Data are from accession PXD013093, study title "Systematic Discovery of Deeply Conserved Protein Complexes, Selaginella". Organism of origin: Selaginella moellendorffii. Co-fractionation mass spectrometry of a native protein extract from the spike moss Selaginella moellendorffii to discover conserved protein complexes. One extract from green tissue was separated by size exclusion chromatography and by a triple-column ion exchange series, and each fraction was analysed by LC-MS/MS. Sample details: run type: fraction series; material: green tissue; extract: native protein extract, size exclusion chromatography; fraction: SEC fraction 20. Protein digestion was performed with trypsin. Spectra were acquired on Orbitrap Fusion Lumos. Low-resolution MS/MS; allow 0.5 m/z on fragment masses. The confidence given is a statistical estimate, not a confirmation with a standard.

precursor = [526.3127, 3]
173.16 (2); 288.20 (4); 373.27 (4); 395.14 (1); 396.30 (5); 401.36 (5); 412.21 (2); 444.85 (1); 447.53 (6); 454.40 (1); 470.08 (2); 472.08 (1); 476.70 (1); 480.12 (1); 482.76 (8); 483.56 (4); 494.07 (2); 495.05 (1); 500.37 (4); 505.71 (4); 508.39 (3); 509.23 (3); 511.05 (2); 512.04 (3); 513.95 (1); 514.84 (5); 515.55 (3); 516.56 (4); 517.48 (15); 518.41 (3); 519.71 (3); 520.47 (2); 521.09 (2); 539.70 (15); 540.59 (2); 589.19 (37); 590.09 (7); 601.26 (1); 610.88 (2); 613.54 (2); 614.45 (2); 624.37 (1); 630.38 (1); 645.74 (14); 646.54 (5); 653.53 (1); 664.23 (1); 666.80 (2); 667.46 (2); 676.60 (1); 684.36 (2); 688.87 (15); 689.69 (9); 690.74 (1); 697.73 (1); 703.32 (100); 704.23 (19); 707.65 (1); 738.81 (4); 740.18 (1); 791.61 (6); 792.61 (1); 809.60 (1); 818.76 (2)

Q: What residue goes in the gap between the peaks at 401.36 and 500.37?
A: The distance between the peaks is 99.01, which fits the residue mass of valine (V), 99.07.

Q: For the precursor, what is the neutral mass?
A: 1575.916 Da, the result of (m/z minus 1.00728) times 3.

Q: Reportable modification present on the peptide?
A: No.

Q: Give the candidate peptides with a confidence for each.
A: {"TADIVIAAAGVAHLVR": "almost certain"}

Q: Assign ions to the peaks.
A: y9++ = 447.53 | y11++ = 539.70 | y12++ = 589.19 | y13++ = 645.74 | y14++ = 703.32 | y15++ = 738.81 | b2+ = 173.16 | b3+ = 288.20 | b4+ = 401.36 | b5+ = 500.37

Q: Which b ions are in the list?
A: b2, b3, b4 and b5.

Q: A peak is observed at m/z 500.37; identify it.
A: The peak at m/z 500.37 is b5+: the first 5 residues (TADIV), charge 1+.

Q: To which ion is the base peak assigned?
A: Peak at m/z 703.32, assigned y14++: the last 14 residues (DIVIAAAGVAHLVR), charge 2+.